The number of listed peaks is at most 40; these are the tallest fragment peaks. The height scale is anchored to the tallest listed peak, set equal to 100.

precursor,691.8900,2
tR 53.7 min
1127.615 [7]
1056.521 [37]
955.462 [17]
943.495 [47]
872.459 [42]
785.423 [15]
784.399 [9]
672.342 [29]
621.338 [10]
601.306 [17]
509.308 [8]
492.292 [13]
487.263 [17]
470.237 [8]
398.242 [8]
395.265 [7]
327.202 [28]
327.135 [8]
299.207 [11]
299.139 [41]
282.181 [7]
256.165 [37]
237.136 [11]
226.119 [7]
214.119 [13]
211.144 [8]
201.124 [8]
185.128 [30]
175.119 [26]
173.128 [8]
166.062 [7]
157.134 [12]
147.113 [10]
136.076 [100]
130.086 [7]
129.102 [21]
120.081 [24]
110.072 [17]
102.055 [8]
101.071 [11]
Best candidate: LAAALASLANPQSR [near certain, 99%]
PTMs: none
Precursor mass error: -1.7 ppm
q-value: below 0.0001
Source protein: Bub3 interacting GLEBS and zinc finger domain protein, isoform F (BuGZ, M9PBC6)
Protein positions: 279-292
Observed mass: 1381.765 Da
Peak assignments: immonium Q 101.07, a2 157.13, int(SL-CO) 173.13, y1 175.12, b2 185.13, int(SL) 201.12, int(AAA) 214.12, int(PQ) 226.12, b3 256.17, a4 299.21, b4 327.20, y4-NH3 470.24, y4 487.26, y5 601.31, y6 672.34, y7 785.42, y8 872.46, y9 943.50, y11 1127.62

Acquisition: Species sampled: Drosophila melanogaster. The protease here was trypsin. Spectra were acquired by HCD fragmentation; the instrument was Q Exactive.